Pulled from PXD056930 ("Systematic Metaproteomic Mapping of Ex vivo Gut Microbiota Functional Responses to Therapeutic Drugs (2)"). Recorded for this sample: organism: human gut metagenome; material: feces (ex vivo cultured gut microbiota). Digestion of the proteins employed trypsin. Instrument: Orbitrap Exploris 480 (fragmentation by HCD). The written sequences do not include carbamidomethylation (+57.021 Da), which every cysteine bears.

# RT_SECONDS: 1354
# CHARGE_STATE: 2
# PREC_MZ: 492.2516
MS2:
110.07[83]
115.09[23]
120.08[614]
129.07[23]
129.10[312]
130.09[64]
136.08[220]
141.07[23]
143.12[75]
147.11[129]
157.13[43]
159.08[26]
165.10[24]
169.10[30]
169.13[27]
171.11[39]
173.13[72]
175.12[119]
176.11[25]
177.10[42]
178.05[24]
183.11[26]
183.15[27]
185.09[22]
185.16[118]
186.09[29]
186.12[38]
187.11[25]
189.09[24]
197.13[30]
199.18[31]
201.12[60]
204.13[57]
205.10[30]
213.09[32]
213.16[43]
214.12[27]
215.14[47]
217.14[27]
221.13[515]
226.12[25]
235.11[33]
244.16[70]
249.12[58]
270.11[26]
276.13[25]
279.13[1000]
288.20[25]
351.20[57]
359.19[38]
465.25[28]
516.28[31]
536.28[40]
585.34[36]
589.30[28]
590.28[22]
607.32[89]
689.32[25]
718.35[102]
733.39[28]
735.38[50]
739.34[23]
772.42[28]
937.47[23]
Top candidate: TFQAANFGK - 99%
Modifications: none
Precursor error: +1.4 ppm
Explained intensity: 43%
Bond coverage: 7 of 8
Measured neutral mass: 982.489 Da
Interpreted peaks:
147.11	y1
204.13	y2
351.20	y3
465.25	y4
536.28	y5
607.32	y6
735.38	y7
249.12	b2
129.10	y1-H2O
130.09	y1-NH3
186.12	y2-H2O
187.11	y2-NH3
590.28	y6-NH3
718.35	y7-NH3
221.13	a2
120.08	Imm-F